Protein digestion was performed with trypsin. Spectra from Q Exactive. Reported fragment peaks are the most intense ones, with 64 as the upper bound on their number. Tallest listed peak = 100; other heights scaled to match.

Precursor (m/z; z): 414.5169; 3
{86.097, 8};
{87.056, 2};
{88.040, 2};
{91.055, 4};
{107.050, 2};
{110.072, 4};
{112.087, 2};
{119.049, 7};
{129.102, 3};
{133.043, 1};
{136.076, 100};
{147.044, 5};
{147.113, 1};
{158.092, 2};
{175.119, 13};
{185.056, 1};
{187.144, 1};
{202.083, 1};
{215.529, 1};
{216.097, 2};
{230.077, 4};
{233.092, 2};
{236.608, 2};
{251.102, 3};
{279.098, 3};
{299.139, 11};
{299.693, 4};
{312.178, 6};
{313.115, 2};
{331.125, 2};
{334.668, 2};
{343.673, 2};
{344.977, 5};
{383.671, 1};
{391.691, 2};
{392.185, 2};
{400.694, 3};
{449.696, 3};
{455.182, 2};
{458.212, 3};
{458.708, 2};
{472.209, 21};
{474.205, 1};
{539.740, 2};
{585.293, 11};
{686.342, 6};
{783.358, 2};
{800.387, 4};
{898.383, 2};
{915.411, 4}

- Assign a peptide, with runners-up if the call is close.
  YYDNTLC(+57.02)HR, probability 0.99

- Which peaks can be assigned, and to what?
  175.119 → y1
312.178 → y2
472.209 → y3
236.608 → y3^2
585.293 → y4
686.342 → y5
343.673 → y5^2
800.387 → y6
400.694 → y6^2
915.411 → y7
458.212 → y7^2
539.740 → y8^2
158.092 → y1-17
455.182 → y3-17
334.668 → y5-18^2
783.358 → y6-17
391.691 → y6-18^2
392.185 → y6-17^2
898.383 → y7-17
449.696 → y7-17^2
299.139 → a2
202.083 → internal DN-28
216.097 → internal NT
230.077 → internal DN
251.102 → internal YD-28
279.098 → internal YD
313.115 → internal DNT-18
331.125 → internal DNT
86.097 → immonium L/I
87.056 → immonium N
88.040 → immonium D
110.072 → immonium H
112.087 → immonium R-17
133.043 → immonium C(cam)
136.076 → immonium Y